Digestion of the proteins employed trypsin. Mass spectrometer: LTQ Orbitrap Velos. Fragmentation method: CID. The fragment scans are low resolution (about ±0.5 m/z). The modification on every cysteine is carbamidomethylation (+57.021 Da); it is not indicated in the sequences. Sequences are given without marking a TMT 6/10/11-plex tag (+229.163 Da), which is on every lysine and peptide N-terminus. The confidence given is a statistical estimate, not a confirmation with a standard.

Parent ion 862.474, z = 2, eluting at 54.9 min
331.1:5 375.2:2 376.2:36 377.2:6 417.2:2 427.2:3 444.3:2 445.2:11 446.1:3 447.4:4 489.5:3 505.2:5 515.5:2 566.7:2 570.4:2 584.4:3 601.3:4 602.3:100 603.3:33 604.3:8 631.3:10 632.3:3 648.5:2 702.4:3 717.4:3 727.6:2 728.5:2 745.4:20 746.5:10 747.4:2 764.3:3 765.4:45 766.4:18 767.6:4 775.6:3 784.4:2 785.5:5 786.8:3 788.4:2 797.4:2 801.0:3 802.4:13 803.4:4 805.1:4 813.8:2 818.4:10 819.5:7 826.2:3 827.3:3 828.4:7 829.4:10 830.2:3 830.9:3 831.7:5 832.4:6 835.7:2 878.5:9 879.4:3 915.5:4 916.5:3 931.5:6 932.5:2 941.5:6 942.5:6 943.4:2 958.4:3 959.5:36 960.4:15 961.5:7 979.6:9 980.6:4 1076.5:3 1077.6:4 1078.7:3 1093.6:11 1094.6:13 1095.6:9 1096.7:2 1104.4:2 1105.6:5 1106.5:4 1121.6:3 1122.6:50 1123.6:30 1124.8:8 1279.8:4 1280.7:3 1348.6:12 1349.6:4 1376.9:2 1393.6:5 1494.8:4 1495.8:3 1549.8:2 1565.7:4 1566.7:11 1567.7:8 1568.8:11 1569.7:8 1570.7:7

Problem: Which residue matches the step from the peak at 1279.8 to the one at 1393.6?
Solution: The peaks are 113.8 apart, matching asparagine (N) with residue mass 114.0.

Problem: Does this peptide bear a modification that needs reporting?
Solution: No modifications to list.

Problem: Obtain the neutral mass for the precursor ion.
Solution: A neutral mass of 1722.933 Da follows from (m/z − 1.00728) × 2.

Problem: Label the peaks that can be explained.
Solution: 376.2 y_1 +K, 505.2 y_2 +E, 602.3 y_3 +P, 765.4 y_4 +Y, 878.5 y_5 +L, 979.6 y_6 +T, 1093.6 y_7 +N, 1279.8 y_8 +W, 1393.6 y_9 +N, 331.1 b_1 +T, 445.2 b_2 +N, 631.3 b_3 +W, 745.4 b_4 +N, 959.5 b_6 +TL, 1122.6 b_7 +Y, 1348.6 b_9 +PE, 584.4 y_3-H2O, 1076.5 y_7-NH3, 427.2 b_2-H2O, 828.4 b_5-H2O, 829.4 b_5-NH3, 941.5 b_6-H2O, 942.5 b_6-NH3, 1105.6 b_7-NH3, 417.2 a_2, 717.4 a_4, 818.4 a_5, 931.5 a_6, 1094.6 a_7, 377.2 y_1 isotope, 446.1 b_2 isotope, 632.3 b_3 isotope, 746.5 b_4 isotope, 766.4 y_4 isotope, 830.2 b_5-NH3 isotope, 879.4 y_5 isotope, 943.4 b_6-NH3 isotope, 960.4 b_6 isotope, 980.6 y_6 isotope, 1106.5 b_7-NH3 isotope, 1123.6 b_7 isotope, 1280.7 y_8 isotope, 1349.6 b_9 isotope

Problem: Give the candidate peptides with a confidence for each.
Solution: TNWNTLYPEK
Confidence in the match: 99%

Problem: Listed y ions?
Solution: y1, y2, y3, y4, y5, y6, y7, y8 and y9.